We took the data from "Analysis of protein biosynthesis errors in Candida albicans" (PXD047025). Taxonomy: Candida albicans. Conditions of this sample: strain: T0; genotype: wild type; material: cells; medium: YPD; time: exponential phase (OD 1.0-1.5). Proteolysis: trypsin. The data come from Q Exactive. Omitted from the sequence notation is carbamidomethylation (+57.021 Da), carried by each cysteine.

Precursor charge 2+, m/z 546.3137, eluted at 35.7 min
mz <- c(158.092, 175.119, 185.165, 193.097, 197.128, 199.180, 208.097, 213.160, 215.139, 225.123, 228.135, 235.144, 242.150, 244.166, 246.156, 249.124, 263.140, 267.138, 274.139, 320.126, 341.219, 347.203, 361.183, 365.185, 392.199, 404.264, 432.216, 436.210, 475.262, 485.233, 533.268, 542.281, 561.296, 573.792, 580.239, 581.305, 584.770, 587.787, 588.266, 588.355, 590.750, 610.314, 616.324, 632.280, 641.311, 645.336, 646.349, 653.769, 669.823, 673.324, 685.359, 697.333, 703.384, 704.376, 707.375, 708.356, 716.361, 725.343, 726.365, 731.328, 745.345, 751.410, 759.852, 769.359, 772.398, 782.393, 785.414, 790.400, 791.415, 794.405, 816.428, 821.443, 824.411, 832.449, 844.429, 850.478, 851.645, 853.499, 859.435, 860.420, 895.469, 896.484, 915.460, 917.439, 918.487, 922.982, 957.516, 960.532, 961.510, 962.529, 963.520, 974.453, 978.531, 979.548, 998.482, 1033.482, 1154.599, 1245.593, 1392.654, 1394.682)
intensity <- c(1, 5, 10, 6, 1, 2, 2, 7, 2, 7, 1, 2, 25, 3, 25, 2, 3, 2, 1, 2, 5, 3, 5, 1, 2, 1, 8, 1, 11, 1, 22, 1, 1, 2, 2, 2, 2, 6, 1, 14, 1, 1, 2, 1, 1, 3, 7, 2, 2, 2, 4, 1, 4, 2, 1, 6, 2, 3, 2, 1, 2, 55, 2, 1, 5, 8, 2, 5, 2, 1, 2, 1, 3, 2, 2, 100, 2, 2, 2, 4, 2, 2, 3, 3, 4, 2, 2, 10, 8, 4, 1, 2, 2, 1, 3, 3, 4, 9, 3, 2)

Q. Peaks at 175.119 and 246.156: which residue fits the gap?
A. The observed gap, 71.037, agrees with the residue mass of alanine (A), 71.037.

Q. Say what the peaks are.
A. 850.478 is y7+; 751.410 is y6+; 242.150 is b2+; 246.156 is y2+; 475.262 is y4+; 960.532 is y8-H2O+; 961.510 is y8-NH3+; 225.123 is b2-NH3+; 175.119 is y1+; 341.219 is b3+; 263.140 is VY internal; 347.203 is y3+; 978.531 is y8+; 235.144 is VY-CO internal; 158.092 is y1-NH3+; 228.135 is QV internal

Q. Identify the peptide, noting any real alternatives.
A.
* LQVYIQTAR (prob. 0.99)
Likely also present: IVEIDHHIGCAM(+15.99)SGLTADAR/4 at m/z 546.27, with 213.160 is b2+; 361.183 is y3+; 533.268 is y5+; 646.349 is y6+; 707.375 is b6+; 844.429 is b7+; 957.516 is b8+